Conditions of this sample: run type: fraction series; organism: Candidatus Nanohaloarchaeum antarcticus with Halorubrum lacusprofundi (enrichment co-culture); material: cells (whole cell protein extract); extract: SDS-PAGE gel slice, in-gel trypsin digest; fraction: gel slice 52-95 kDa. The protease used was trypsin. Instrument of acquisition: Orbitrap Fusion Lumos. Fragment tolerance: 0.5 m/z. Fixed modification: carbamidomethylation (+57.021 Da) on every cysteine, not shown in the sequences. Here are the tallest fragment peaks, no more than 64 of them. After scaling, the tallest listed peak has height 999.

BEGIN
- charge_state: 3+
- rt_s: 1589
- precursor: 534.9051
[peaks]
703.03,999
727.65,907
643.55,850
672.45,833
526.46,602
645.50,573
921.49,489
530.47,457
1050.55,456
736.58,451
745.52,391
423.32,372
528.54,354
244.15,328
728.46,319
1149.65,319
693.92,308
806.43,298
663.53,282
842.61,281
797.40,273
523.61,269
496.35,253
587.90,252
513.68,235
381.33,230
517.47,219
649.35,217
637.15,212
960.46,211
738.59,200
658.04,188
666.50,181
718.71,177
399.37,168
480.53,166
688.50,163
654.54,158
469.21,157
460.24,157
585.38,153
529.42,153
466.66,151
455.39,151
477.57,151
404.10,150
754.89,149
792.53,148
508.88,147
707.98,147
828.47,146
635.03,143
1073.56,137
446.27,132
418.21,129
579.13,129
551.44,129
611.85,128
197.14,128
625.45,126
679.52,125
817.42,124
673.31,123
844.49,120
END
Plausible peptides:
- MQGHVEDYFDHPK (confidence 99%)
Precursor mass error: +0.1 ppm
Explained intensity: 34%
Measured neutral mass: 1601.693 Da
Identified fragments: 244.15 y2 +PK, 381.33 y3 +H, 496.35 y4 +D, 806.43 y6 +YF, 404.10 y6++, 921.49 y7 +D, 1050.55 y8 +E, 1149.65 y9 +V, 672.45 y11++ +GH, 736.58 y12++ +Q, 797.40 b7, 399.37 b7++, 960.46 b8 +Y, 611.85 b10++ +FD, 635.03 y10-H2O++, 663.53 y11-H2O++, 643.55 y5 or y10++